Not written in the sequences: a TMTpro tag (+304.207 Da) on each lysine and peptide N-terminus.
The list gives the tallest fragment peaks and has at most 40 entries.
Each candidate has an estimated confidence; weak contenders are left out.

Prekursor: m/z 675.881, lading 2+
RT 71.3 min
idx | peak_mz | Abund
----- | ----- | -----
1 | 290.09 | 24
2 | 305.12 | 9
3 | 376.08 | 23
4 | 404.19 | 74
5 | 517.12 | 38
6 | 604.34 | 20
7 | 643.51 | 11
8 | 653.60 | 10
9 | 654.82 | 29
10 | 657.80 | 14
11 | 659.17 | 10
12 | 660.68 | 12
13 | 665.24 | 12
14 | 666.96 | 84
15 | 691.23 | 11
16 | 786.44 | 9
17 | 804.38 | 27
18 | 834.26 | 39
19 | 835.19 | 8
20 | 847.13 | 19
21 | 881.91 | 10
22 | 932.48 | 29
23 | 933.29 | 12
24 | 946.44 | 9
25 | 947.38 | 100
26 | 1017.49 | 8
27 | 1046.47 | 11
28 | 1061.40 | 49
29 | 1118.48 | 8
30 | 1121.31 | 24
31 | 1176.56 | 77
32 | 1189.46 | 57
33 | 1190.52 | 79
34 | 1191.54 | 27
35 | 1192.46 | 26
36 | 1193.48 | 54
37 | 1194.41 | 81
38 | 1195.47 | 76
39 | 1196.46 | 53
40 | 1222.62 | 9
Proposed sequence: VISSLQEDR
ID confidence: 99%
Mods: only the fixed ones | Calculated monoisotopic mass: 1349.7475 Da | Share of listed intensity explained: 49% | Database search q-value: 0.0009 | Observed mass: 1349.747 Da | Residues whose order the peaks leave open: none
Peak labels:
  290.09 y2
  376.08 a1
  404.19 b1
  517.12 b2
  604.34 b3
  666.96 precursor-H2O++
  691.23 b4
  786.44 b5-H2O
  804.38 b5
  834.26 y7
  835.19 y7 M+1
  932.48 b6
  933.29 b6 M+1
  947.38 y8
  1061.40 b7
  1176.56 b8

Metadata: The sample analysed here came from Homo sapiens. Recorded for this sample: strain: THP-1; material: cells, anti-FLAG immunoprecipitate; treatment: anti-FLAG pull-down; mixed bait: parental, FLAG-KANSL2, FLAG-KANSL3, FLAG-KAT8. Proteolysis was carried out with trypsin. Instrument and fragmentation method: Orbitrap Fusion Lumos, CID. Fragment masses are of low resolution, good to about 0.5 m/z.